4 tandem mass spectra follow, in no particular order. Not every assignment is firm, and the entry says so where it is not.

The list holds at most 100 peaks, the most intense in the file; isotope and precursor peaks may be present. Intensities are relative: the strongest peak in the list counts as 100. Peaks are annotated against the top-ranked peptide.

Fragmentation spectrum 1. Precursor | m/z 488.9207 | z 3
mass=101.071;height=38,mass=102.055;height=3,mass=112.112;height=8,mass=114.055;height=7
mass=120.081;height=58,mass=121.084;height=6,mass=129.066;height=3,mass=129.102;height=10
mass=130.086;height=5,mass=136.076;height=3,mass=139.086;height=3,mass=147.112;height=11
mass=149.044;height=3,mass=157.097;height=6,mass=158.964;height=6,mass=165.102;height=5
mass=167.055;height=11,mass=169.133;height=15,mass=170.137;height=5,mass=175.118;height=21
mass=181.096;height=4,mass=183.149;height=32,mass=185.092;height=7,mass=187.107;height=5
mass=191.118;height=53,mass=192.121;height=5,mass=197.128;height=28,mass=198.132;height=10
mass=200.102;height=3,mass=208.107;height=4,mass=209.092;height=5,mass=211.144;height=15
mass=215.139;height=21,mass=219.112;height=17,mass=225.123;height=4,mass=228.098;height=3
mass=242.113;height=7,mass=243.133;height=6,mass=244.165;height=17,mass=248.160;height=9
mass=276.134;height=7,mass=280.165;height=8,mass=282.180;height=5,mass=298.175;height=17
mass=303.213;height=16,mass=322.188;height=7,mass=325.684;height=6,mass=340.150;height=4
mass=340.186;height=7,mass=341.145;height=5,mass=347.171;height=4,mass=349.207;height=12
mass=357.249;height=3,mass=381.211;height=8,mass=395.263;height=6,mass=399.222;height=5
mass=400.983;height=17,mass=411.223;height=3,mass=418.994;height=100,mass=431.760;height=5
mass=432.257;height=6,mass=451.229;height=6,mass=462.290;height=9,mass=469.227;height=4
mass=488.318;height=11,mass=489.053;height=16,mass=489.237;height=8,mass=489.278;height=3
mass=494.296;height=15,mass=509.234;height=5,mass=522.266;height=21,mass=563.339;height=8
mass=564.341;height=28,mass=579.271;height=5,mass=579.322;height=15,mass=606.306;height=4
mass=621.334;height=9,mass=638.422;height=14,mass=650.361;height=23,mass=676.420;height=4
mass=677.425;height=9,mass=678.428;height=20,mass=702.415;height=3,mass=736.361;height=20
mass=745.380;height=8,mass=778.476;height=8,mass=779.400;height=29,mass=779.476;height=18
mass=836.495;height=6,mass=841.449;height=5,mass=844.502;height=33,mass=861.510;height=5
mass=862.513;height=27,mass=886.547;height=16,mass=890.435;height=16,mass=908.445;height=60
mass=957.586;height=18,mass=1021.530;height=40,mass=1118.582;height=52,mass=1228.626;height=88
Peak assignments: 101.071 (imm(Q)), 102.055 (imm(E)), 120.081 (imm(F)), 121.084 (imm(F) M+1), 175.118 (y1), 191.118 (a2), 192.121 (a2 M+1), 219.112 (b2), 303.213 (y2), 325.684 (y5 2+), 340.186 (internal PLE), 347.171 (b3), 432.257 (y3), 469.227 (internal PLEE), 579.322 (y4), 650.361 (y5), 779.400 (y6), 890.435 (y7-H2O), 908.445 (y7), 1021.530 (y8), 1118.582 (y9), 1228.626 (y10-H2O)
Leading candidate: AFQPLEEAFEKR 99%
Backbone bonds with an ion: 10 of 11
Protein match: Putative amino acid transporter (NVIE_026360, A0A060HP80)

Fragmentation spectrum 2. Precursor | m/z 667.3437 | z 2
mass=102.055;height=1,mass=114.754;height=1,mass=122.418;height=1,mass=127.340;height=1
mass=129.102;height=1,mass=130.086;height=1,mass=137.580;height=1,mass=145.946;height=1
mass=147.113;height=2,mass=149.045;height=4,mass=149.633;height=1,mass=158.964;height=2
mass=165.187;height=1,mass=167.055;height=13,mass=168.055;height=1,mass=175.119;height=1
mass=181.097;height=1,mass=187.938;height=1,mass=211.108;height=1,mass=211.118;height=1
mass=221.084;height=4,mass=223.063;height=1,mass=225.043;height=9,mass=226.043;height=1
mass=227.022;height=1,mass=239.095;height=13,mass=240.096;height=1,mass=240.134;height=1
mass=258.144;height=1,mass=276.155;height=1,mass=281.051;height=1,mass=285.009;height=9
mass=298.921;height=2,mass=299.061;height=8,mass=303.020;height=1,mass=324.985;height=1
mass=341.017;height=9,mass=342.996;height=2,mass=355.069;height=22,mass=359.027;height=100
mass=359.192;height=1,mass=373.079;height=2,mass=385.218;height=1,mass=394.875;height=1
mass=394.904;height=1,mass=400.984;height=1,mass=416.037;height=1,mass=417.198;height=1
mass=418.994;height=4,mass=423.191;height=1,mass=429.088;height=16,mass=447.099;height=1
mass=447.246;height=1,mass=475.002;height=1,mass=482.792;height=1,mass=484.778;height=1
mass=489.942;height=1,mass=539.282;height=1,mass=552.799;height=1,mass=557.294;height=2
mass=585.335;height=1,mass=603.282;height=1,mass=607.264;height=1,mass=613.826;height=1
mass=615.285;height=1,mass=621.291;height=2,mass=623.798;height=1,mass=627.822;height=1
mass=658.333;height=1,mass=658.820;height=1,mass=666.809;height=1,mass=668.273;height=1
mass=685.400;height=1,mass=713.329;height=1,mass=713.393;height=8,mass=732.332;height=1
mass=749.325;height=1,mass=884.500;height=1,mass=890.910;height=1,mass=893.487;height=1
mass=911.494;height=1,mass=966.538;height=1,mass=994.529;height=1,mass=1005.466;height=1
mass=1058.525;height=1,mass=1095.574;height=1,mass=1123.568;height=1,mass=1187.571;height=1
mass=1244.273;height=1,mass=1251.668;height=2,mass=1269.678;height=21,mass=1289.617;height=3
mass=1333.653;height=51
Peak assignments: 102.055 (imm(E)), 129.102 (y1-H2O), 130.086 (y1-NH3), 147.113 (y1), 258.144 (y2-H2O), 276.155 (y2), 359.192 (y3-CH4SO), 385.218 (b3), 423.191 (y3), 447.246 (b8-H2O 2+), 557.294 (y5-CH4SO), 585.335 (b5), 603.282 (y5-H2O), 621.291 (y5), 658.333 (parent-H2O 2+), 658.820 (parent-NH3 2+), 685.400 (a6), 713.393 (b6), 732.332 (y6-NH3), 893.487 (b8-H2O), 911.494 (b8), 994.529 (b9-CH4SO), 1058.525 (b9), 1123.568 (b10-CH4SO), 1187.571 (b10)
Leading candidate: LRDSLQPTM(+15.99)EK 60%

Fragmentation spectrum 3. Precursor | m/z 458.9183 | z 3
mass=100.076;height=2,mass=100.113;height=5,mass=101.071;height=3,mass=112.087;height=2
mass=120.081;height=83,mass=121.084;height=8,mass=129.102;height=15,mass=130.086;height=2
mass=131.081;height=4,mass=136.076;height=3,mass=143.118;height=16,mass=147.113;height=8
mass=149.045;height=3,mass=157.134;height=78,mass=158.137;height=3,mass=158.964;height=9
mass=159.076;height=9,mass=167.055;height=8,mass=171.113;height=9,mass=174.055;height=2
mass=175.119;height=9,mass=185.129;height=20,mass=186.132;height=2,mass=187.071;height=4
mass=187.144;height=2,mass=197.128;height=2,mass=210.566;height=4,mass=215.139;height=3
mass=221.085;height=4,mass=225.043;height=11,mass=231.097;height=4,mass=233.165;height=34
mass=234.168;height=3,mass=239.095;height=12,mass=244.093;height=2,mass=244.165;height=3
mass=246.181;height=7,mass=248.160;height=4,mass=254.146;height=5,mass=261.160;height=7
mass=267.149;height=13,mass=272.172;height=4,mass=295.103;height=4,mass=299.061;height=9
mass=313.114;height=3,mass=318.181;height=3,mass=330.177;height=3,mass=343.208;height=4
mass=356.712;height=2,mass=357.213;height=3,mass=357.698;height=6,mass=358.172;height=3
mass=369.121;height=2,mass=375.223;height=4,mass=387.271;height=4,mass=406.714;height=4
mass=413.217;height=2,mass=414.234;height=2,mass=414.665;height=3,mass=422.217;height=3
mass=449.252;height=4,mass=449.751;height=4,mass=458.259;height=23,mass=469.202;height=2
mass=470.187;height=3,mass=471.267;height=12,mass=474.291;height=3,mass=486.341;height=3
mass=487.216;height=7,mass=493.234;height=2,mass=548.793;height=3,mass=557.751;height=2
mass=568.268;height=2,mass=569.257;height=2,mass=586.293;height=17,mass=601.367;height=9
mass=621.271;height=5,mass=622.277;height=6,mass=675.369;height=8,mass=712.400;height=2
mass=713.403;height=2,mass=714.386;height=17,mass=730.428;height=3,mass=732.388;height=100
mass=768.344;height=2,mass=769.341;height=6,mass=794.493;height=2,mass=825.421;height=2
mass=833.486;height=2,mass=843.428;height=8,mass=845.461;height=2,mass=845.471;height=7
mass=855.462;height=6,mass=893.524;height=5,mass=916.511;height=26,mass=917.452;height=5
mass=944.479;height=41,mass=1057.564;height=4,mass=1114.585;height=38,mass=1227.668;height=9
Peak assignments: 101.071 (imm(Q)), 112.087 (imm(R-NH3)), 120.081 (imm(F)), 121.084 (imm(F) M+1), 175.119 (y1), 233.165 (a2), 234.168 (a2 M+1), 261.160 (b2), 272.172 (y2), 318.181 (b3), 343.208 (y3), 357.698 (y6 2+), 413.217 (y7-H2O 2+), 422.217 (y7 2+), 471.267 (y4), 548.793 (y10-H2O 2+), 586.293 (y5), 714.386 (y6), 825.421 (y7-H2O), 843.428 (y7), 944.479 (y8), 1057.564 (y9), 1114.585 (y10), 1227.668 (y11)
Leading candidate: FLGITEKDQAPR 99%
Backbone bonds with an ion: 11 of 11
Protein match: Uncharacterized protein (NVIE_026590, A0A060HNA2)

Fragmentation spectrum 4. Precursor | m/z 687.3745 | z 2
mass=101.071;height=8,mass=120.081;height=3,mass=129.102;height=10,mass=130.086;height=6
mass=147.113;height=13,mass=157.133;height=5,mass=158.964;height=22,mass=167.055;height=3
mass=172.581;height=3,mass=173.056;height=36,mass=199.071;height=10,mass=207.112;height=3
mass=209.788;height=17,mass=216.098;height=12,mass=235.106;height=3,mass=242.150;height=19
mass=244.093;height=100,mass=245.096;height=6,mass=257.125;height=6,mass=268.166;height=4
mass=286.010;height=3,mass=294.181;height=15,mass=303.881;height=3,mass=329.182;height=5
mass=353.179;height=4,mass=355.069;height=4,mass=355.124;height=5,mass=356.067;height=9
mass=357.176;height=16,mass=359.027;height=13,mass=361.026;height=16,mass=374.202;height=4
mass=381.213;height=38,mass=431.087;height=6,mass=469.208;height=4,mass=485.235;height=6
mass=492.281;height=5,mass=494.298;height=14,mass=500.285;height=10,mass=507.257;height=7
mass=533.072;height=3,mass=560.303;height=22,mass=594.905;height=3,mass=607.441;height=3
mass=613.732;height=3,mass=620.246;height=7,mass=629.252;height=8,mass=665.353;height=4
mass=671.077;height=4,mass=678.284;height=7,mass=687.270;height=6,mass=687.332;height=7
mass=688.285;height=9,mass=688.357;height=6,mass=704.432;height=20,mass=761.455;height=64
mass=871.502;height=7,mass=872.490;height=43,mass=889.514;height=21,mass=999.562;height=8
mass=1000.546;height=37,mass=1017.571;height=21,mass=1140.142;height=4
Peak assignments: 101.071 (imm(Q)), 120.081 (imm(F)), 129.102 (y1-H2O), 130.086 (y1-NH3), 147.113 (y1), 173.056 (b2), 207.112 (internal SF-CO), 216.098 (a3), 235.106 (internal SF), 242.150 (internal LQ), 244.093 (b3), 245.096 (b3 M+1), 257.125 (internal QQ), 268.166 (internal GPL), 294.181 (y2), 329.182 (a4), 357.176 (b4), 381.213 (y3), 485.235 (b5), 494.298 (y4), 500.285 (y9-H2O 2+), 704.432 (y6), 761.455 (y7), 871.502 (y8-H2O), 872.490 (y8-NH3), 889.514 (y8), 999.562 (y9-H2O), 1000.546 (y9-NH3), 1017.571 (y9)
Leading candidate: DGALQQGPLLSFK 99%
Backbone bonds with an ion: 10 of 12
Protein match: Putative quinoprotein glucose/ sorbosone dehydrogenase (NVIE_005600, A0A060HHD1)

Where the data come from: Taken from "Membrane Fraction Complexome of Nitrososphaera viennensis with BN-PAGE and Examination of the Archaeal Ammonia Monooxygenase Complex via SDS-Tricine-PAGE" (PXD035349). Organism: Nitrososphaera viennensis EN76. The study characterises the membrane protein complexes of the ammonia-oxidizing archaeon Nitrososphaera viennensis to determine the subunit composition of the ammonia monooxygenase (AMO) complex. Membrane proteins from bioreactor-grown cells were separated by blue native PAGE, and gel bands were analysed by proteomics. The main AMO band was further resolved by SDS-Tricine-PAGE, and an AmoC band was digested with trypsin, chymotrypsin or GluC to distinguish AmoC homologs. Digestion was done with trypsin. Analysis was carried out on Q Exactive HF. These are deconvoluted peaks, so an ion of higher charge, the precursor included, can appear at its 1+ m/z.